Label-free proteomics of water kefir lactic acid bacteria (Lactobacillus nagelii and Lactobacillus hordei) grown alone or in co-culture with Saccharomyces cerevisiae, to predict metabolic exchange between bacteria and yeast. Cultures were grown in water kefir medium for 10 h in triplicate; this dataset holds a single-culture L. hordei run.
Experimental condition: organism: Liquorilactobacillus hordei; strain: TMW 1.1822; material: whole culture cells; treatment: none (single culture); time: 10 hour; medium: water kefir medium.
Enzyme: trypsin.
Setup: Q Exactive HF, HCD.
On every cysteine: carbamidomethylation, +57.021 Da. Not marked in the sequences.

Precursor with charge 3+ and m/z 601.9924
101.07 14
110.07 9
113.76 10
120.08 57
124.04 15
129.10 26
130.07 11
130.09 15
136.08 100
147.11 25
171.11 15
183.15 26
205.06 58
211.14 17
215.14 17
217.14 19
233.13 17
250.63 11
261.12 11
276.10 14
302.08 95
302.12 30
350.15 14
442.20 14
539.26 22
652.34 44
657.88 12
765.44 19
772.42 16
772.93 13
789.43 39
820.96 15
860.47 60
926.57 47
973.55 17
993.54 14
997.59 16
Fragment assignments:
m/z 147.11: y1+
m/z 789.43: y7+
m/z 860.47: y8+
m/z 973.55: y9+
m/z 657.88: y12++
m/z 820.96: y15++
m/z 261.12: b2+
m/z 129.10: y1-H2O+
m/z 130.09: y1-NH3+
m/z 233.13: a2+
m/z 215.14: internal-TI
m/z 442.20: internal-PTQD
m/z 101.07: imm. Q
m/z 110.07: imm. H
m/z 120.08: imm. F
m/z 136.08: imm. Y
Top candidate: YPTQDILIASHGFTIK - 90%
Formula: C84H130N20O24 | Calculated mass: 1802.9567 Da | Explained intensity: 46% | Protein: Histidine phosphatase family protein (BSQ49_09980, A0A3Q8CE84) | Species: Liquorilactobacillus hordei | Order not fixed by the main ion series: T3-Q4, D5-L7, S10-I15